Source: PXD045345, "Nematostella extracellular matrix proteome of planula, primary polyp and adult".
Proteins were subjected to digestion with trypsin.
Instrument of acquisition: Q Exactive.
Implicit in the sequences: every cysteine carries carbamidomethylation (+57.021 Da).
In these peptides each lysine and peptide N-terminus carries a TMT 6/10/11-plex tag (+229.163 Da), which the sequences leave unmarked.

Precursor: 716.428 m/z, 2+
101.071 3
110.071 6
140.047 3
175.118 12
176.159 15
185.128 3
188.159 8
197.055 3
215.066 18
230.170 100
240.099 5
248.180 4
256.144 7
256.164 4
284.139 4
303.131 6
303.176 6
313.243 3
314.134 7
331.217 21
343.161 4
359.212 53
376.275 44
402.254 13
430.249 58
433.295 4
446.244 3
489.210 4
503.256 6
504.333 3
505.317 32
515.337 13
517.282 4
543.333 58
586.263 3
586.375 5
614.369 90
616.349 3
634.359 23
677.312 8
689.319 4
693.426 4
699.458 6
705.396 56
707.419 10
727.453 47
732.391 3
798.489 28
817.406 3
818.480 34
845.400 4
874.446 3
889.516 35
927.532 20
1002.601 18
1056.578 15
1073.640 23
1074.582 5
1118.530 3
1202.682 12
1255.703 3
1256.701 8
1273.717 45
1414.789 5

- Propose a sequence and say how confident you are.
  1. EALAIAEEK [0.99]

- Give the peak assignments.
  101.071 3 ?
110.071 6 ?
140.047 3 ?
175.118 12 ?
176.159 15 ?
185.128 3 int. AL
188.159 8 ?
197.055 3 ?
215.066 18 ?
230.170 100 tag ion
240.099 5 ?
248.180 4 ?
256.144 7 ?
256.164 4 int. ALA
284.139 4 ?
303.131 6 ?
303.176 6 ?
313.243 3 ?
314.134 7 ?
331.217 21 a1
343.161 4 ?
359.212 53 b1
376.275 44 y1
402.254 13 a2
430.249 58 b2
433.295 4 ?
446.244 3 ?
489.210 4 ?
503.256 6 ?
504.333 3 ?
505.317 32 y2
515.337 13 a3
517.282 4 ?
543.333 58 b3
586.263 3 ?
586.375 5 a4
614.369 90 b4
616.349 3 y3-18
634.359 23 y3
677.312 8 ?
689.319 4 ?
693.426 4 ?
699.458 6 a5
705.396 56 y4
707.419 10 precursor-18(2+)
727.453 47 b5
732.391 3 ?
798.489 28 b6
817.406 3 ?
818.480 34 y5
845.400 4 ?
874.446 3 ?
889.516 35 y6
927.532 20 b7
1002.601 18 y7
1056.578 15 b8
1073.640 23 y8
1074.582 5 ?
1118.530 3 ?
1202.682 12 ?
1255.703 3 ?
1256.701 8 ?
1273.717 45 ?
1414.789 5 ?

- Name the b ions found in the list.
  b1, b2, b3, b4, b5, b6, b7 and b8.

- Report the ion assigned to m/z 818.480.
  m/z 818.480 is y5: the last 5 residues (IAEEK), charge 1+.